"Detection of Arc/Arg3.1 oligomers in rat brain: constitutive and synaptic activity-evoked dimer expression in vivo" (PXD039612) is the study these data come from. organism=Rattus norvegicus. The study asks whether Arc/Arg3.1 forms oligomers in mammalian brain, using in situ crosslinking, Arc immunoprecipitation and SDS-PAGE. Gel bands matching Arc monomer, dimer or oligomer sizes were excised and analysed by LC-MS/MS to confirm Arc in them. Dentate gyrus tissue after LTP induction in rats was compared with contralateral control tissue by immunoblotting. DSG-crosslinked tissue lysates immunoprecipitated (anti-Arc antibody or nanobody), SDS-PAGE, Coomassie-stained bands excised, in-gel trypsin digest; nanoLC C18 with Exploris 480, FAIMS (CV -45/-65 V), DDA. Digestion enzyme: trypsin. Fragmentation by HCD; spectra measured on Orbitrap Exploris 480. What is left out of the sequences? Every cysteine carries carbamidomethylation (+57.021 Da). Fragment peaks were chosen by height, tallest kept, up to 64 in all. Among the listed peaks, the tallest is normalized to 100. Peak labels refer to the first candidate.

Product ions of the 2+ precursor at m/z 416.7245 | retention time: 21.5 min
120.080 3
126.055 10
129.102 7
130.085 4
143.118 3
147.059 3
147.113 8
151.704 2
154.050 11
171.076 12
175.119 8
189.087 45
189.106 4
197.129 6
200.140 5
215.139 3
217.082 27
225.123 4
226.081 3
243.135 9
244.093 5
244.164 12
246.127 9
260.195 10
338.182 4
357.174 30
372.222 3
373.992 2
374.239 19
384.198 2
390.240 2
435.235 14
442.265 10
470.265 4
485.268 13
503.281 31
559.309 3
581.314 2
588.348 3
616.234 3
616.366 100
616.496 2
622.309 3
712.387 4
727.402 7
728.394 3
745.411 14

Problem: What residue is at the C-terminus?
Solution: K, lysine.

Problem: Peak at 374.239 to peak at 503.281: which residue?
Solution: They sit 129.042 apart, and that matches glutamate (E) (residue mass 129.043).

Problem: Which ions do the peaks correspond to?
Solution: 147.113 y1 +K | 260.195 y2 +I | 374.239 y3 +N | 503.281 y4 +E | 616.366 y5 +I | 745.411 y6 +E | 217.082 b2 +SE | 129.102 y1-18 | 130.085 y1-17 | 485.268 y4-18 | 727.402 y6-18 | 189.087 a2 | 215.139 internal EI-28 | 225.123 internal EI-18 | 226.081 internal EN-18 | 243.135 internal EI | 244.093 internal EN | 357.174 internal IEN

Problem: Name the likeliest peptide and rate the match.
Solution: SEIENIK
Conf.: probable

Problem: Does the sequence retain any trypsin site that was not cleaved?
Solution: The peptide contains none.

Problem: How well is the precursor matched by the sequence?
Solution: Error +0.8 ppm vs. calculated m/z 416.7242.